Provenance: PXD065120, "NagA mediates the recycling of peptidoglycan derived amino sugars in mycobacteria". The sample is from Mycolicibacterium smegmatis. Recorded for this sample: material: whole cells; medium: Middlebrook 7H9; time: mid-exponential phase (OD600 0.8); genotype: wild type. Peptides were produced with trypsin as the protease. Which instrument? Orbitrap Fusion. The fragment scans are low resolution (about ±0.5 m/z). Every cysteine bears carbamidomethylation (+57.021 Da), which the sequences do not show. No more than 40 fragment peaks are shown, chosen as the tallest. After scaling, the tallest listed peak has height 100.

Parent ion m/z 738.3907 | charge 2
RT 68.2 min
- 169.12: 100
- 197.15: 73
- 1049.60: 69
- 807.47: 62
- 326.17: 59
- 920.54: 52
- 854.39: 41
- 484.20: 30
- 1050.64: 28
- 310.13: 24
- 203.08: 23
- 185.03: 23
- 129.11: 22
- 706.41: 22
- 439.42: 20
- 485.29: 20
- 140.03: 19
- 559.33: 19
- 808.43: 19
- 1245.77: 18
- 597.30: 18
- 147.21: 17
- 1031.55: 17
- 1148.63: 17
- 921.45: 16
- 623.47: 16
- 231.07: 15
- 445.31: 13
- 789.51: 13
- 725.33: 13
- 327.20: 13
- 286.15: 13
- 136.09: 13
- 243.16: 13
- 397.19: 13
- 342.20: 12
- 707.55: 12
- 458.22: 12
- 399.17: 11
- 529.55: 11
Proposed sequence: ETPVELTFNQVAK
Reliability: almost certain, 99%
PTMs: none | Elemental formula: C66H106N16O22 | Error: +0.1 ppm | Matched intensity: 50% | Cleavages seen: 9 of 12 | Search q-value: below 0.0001 | Precursor neutral mass: 1474.767 Da
Peaks accounted for:
| m/z | ion |
|---|---|
| 129.11 | y1-H2O+ |
| 147.21 | y1+ |
| 203.08 | a2+ |
| 231.07 | b2+ |
| 310.13 | b3-H2O+ |
| 399.17 | a4+ |
| 445.31 | y4+ |
| 559.33 | y5+ |
| 623.47 | y11++ |
| 706.41 | y6+ |
| 707.55 | y6+ 13C |
| 789.51 | y7-H2O+ |
| 807.47 | y7+ |
| 808.43 | y7+ 13C |
| 920.54 | y8+ |
| 921.45 | y8+ 13C |
| 1031.55 | b9+ |
| 1049.60 | y9+ |
| 1050.64 | y9+ 13C |
| 1148.63 | y10+ |
| 1245.77 | y11+ |